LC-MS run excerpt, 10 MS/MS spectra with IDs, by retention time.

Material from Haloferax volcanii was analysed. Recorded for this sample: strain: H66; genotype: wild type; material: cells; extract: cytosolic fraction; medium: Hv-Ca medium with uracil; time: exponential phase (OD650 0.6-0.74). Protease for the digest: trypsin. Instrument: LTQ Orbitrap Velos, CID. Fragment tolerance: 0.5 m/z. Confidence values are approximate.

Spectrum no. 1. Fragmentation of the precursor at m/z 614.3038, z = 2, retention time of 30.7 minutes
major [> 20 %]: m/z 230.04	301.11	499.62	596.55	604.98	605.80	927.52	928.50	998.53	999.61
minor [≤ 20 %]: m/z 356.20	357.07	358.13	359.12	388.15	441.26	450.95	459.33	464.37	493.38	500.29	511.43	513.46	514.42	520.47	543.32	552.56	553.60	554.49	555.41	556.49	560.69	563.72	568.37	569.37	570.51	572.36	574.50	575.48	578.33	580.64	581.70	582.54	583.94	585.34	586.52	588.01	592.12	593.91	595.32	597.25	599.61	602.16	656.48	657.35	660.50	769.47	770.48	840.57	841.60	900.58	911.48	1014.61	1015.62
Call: TQAPYVETYR
Posterior probability: 90%
Monoisotopic mass: 1226.5932 Da; Mass error: -0.1 ppm; Intensity explained: 45%; Measured neutral mass: 1226.593 Da
Peak labels: 230.04 b2, 301.11 b3, 464.37 y7++, 543.32 b5-H2O, 568.37 y4, 604.98 parent-H2O++, 660.50 b6, 927.52 y7, 928.50 y7 13C, 998.53 y8, 999.61 y8 13C

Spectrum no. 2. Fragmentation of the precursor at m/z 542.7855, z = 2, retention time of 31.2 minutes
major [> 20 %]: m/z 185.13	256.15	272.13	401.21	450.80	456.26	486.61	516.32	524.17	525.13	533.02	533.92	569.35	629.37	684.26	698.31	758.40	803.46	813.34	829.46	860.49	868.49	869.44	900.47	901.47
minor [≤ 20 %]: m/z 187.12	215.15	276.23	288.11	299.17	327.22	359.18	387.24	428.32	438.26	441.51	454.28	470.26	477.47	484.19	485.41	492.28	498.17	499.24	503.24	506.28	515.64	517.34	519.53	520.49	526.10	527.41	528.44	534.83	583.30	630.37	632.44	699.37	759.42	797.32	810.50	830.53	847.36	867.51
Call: LAAAELDEPR
Posterior probability: 99%
Monoisotopic mass: 1083.5560 Da; Mass error: +0.4 ppm; Intensity explained: 49%; Measured neutral mass: 1083.556 Da
Peak labels: 185.13 b2, 256.15 b3, 272.13 y2, 299.17 a4, 327.22 b4, 401.21 y3, 438.26 b5-H2O, 450.80 y8++, 456.26 b5, 477.47 y9-H2O++, 516.32 y4, 517.34 y4 13C, 569.35 b6, 629.37 y5, 630.37 y5 13C, 758.40 y6, 759.42 y6 13C, 813.34 b8, 829.46 y7, 830.53 y7 13C, 900.47 y8, 901.47 y8 13C

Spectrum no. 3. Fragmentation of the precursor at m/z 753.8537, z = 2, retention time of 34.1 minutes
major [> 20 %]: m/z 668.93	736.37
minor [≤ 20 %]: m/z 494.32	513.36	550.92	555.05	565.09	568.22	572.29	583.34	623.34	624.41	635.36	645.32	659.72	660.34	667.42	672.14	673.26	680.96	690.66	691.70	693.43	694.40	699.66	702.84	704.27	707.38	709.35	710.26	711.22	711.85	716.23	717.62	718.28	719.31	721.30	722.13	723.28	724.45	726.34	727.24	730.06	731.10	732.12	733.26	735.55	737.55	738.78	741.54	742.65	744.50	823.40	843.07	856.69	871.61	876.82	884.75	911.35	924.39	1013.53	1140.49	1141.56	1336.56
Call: VAPVSETEAEDMTK
Posterior probability: 99%
Monoisotopic mass: 1505.6919 Da; Mass error: +0.6 ppm; Intensity explained: 41%; Measured neutral mass: 1505.693 Da
Peak labels: 583.34 b6, 623.34 y5, 668.93 y12++, 924.39 y8, 1013.53 b10, 1140.49 y10, 1141.56 y10 13C

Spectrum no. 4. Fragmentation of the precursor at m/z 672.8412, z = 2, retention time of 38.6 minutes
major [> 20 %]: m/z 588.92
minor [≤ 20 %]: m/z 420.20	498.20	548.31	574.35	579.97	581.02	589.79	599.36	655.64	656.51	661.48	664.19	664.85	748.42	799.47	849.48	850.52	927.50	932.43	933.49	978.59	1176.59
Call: LADIDGSVQAAER
Posterior probability: 90%
Monoisotopic mass: 1343.6681 Da; Mass error: -0.2 ppm; Intensity explained: 1%; Measured neutral mass: 1343.668 Da
Peak labels: 656.51 y6-NH3

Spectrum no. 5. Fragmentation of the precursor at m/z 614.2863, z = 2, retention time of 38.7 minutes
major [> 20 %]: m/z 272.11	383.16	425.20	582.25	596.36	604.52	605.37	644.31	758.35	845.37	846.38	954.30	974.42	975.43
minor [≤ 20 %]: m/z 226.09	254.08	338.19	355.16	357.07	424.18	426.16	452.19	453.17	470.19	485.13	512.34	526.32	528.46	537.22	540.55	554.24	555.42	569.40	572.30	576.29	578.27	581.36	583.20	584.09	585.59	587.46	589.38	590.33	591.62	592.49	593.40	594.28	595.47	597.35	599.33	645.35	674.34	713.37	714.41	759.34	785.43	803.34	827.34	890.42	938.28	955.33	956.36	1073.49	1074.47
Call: GPVESFGESYR
Posterior probability: 99%
Monoisotopic mass: 1226.5568 Da; Mass error: +1.0 ppm; Intensity explained: 59%; Measured neutral mass: 1226.558 Da
Peak labels: 226.09 a3, 254.08 b3, 338.19 y2, 355.16 a4, 383.16 b4, 425.20 y3, 426.16 y3 13C, 452.19 b5-H2O, 470.19 b5, 554.24 y4, 589.38 a6, 593.40 y5-H2O, 594.28 y5-NH3, 599.33 b6-H2O, 605.37 parent-H2O++, 674.34 b7, 758.35 y6, 759.34 y6 13C, 785.43 b8-H2O, 803.34 b8, 827.34 y7-H2O, 845.37 y7, 846.38 y7 13C, 890.42 b9, 956.36 y8-H2O, 974.42 y8, 975.43 y8 13C, 1073.49 y9, 1074.47 y9 13C

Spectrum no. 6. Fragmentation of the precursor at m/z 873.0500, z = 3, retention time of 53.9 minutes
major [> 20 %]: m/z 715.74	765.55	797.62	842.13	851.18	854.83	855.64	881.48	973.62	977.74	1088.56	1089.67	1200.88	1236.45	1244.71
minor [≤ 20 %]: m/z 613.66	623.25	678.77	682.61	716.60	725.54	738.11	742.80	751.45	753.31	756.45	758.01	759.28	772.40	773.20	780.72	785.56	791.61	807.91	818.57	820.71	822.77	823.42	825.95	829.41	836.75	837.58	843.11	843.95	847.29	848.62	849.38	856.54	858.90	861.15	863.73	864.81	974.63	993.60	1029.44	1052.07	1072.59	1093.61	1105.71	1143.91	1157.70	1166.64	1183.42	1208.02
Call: HVEEDAAEFESEGVDPDEAETLAK
Posterior probability: 90%
Monoisotopic mass: 2616.1351 Da; Mass error: -2.7 ppm; Intensity explained: 35%; Measured neutral mass: 2616.128 Da
Peak labels: 715.74 b13++, 765.55 b14++, 881.48 b8, 973.62 y9, 974.63 y9 13C, 993.60 b18++, 1088.56 y10, 1089.67 y10 13C, 1093.61 b20++, 1200.88 b22++, 1244.71 y12

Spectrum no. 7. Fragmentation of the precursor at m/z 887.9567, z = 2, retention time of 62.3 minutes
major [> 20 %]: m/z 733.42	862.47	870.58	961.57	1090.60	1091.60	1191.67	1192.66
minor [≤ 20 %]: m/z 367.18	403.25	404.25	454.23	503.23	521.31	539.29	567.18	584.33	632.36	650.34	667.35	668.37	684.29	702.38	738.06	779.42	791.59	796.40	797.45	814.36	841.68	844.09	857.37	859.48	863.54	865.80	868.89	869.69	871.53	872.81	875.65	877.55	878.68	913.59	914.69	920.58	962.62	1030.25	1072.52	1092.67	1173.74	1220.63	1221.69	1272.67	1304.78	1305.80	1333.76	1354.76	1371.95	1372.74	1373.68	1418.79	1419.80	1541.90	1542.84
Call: LGDANLTEVETEVGLSK
Posterior probability: 99%
Monoisotopic mass: 1773.8996 Da; Mass error: -0.4 ppm; Intensity explained: 67%; Measured neutral mass: 1773.899 Da
Peak labels: 404.25 y4, 454.23 b5-NH3, 503.23 y5, 567.18 b6-NH3, 584.33 b6, 632.36 y6, 667.35 b7-H2O, 733.42 y7, 796.40 b8-H2O, 814.36 b8, 862.47 y8, 863.54 y8 13C, 913.59 b9, 961.57 y9, 962.62 y9 13C, 1072.52 y10-H2O, 1090.60 y10, 1091.60 y10 13C, 1173.74 y11-H2O, 1191.67 y11, 1192.66 y11 13C, 1272.67 b12, 1304.78 y12, 1305.80 y12 13C, 1354.76 b13-NH3, 1418.79 y13, 1419.80 y13 13C, 1541.90 b15, 1542.84 b15 13C

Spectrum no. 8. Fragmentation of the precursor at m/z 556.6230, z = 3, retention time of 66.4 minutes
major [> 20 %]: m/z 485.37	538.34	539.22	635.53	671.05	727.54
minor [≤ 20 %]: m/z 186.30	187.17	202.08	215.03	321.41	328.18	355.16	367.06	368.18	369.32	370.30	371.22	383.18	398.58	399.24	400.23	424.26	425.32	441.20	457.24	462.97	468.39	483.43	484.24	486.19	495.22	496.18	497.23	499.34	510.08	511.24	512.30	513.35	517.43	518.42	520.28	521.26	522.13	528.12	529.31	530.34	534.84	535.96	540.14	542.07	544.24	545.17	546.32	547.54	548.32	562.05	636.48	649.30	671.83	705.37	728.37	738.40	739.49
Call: DVLAFPTWPHETVR
Posterior probability: 99%
Monoisotopic mass: 1666.8467 Da; Mass error: +0.3 ppm; Intensity explained: 55%; Measured neutral mass: 1666.847 Da
Peak labels: 215.03 b2, 328.18 b3, 399.24 b4, 400.23 b4 13C, 485.37 y12+++, 546.32 b5, 635.53 y10++, 671.05 y11++, 727.54 y12++, 738.40 y6, 739.49 y6 13C

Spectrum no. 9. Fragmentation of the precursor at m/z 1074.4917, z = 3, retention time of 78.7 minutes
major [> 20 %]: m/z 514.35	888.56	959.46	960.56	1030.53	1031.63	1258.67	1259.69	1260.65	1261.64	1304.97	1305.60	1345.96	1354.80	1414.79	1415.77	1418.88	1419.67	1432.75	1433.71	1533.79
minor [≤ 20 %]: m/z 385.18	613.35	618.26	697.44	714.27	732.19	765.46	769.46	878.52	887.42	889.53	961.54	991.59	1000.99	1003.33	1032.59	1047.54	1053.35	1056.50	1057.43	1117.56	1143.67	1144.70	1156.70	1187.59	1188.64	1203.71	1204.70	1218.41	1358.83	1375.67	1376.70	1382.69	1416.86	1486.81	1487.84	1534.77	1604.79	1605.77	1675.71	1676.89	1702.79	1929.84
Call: HDGGEFAAGLDAYTGEVIDM[+15.9949]EEEGVVEPLR
Posterior probability: 90%
Monoisotopic mass: 3220.4507 Da; Mass error: +0.8 ppm; Intensity explained: 27%; Measured neutral mass: 3220.453 Da
Peak labels: 514.35 y4, 613.35 y5, 714.27 b7, 732.19 b15++, 769.46 y7, 959.46 y17++, 1156.70 y10, 1218.41 b23-H2O++, 1304.97 b13 or b25++, 1345.96 b26-H2O++, 1354.80 b26++, 1418.88 y12

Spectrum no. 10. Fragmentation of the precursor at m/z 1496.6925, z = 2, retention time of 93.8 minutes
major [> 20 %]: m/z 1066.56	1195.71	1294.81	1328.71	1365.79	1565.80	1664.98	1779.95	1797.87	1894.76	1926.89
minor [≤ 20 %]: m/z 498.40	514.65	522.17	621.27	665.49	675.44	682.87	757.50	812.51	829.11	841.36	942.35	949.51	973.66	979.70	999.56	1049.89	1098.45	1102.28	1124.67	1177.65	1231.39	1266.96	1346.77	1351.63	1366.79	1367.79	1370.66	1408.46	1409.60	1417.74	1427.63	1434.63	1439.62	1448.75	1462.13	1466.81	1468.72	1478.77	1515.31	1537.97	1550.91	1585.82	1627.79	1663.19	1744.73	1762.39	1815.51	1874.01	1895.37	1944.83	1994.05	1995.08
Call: IEQGDDVEIVDDVAEAVESGQEEFTIR
Posterior probability: 90%
Monoisotopic mass: 2991.3833 Da; Mass error: -4.3 ppm; Intensity explained: 60%; Measured neutral mass: 2991.370 Da
Peak labels: 665.49 y5, 757.50 b7, 979.70 y8, 999.56 b9, 1066.56 y9, 1098.45 b10, 1177.65 y10-H2O, 1195.71 y10, 1294.81 y11, 1328.71 b12, 1365.79 y12, 1366.79 y12 13C, 1409.60 b13-H2O, 1427.63 b13, 1565.80 y14, 1627.79 b15, 1664.98 y15, 1779.95 y16, 1797.87 b17, 1894.76 y17, 1926.89 b18, 1994.05 y18, 1995.08 y18 13C